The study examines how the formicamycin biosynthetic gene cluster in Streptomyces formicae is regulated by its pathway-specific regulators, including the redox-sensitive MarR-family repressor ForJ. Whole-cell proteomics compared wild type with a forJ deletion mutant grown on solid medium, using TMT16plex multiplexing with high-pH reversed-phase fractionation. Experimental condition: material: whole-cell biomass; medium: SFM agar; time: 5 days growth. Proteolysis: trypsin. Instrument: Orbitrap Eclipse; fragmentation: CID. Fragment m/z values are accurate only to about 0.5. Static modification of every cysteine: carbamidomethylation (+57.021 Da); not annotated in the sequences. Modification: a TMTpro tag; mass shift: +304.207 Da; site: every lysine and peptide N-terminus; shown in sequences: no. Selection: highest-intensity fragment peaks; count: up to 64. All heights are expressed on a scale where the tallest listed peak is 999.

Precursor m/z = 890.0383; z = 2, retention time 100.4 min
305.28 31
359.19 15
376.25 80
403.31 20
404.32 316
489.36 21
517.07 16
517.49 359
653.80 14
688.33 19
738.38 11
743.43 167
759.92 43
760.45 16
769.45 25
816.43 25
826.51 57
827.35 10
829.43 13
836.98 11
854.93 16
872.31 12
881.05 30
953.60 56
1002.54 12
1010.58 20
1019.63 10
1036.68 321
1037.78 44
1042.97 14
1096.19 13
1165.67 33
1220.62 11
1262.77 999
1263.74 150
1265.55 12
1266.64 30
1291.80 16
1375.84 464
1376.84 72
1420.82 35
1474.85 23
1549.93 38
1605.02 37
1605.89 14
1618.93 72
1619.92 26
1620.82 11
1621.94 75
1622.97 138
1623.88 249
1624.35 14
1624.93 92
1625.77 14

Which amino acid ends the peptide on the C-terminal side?
It is arginine (R).

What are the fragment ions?
- y7, 769.45
- y8, 826.51
- y10, 1036.68
- y11, 1165.67
- y12, 1262.77
- y13, 1375.84
- b1, 404.32
- b2, 517.49
- b4, 743.43
- b6, 953.60
- b10, 1291.80
- b11, 1420.82
- b13, 1605.02
- a2, 489.36
- prec-H2O++, 881.05
- y8 M+1, 827.35
- y10 M+1, 1037.78
- y12 M+1, 1263.74
- y13 M+1, 1376.84
- b13 M+1, 1605.89

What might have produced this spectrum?
VLPEPLGPLAELAR (confidence 99%)

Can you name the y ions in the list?
y7, y8, y10, y11, y12 and y13.

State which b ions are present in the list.
b1, b2, b4, b6, b10, b11 and b13.

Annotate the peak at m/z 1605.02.
Ion b13 is the peak at m/z 1605.02: the first 13 residues (VLPEPLGPLAELA), charge 1+.